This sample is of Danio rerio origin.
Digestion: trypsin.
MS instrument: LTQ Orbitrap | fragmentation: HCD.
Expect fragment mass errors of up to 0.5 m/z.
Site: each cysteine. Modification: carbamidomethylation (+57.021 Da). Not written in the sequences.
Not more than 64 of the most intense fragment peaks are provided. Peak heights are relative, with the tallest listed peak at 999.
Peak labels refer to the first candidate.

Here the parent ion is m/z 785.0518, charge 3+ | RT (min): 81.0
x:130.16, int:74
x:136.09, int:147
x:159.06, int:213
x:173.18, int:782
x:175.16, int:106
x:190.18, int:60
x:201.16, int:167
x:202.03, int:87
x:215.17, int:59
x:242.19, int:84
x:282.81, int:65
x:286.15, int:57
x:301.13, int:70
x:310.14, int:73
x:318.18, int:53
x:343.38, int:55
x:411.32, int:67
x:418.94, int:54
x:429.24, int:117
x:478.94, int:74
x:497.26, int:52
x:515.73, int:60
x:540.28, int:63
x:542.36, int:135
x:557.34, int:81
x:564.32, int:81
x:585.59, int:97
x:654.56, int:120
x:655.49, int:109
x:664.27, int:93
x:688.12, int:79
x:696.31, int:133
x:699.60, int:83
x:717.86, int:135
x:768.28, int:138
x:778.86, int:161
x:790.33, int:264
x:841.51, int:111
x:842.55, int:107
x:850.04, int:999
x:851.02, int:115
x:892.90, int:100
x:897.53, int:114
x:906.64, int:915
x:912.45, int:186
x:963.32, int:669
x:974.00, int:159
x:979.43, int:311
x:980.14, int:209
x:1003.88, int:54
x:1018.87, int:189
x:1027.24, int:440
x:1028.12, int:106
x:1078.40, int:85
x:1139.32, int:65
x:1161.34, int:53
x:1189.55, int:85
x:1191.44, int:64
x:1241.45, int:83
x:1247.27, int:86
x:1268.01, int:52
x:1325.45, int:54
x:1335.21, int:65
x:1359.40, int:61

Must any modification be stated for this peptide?
No, there is none to report.

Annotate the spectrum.
175.16 is y1 | 717.86 is y12²⁺ | 478.94 is y12³⁺ | 768.28 is y13²⁺ | 850.04 is y14²⁺ | 906.64 is y15²⁺ | 963.32 is y16²⁺ | 1027.24 is y17²⁺ | 173.18 is b2 | 301.13 is b3 | 429.24 is b4 | 215.17 is b4²⁺ | 542.36 is b5 | 286.15 is y2-NH3 | 411.32 is b4-H2O | 897.53 is b15²⁺ or y15-H2O²⁺ | 136.09 is imm(Y)

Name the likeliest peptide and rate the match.
DGQQLIYTPFREDTETVGQR (0.99)

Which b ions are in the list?
b2, b3, b4 and b5.

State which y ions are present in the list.
y1, y12, y13, y14, y15, y16 and y17.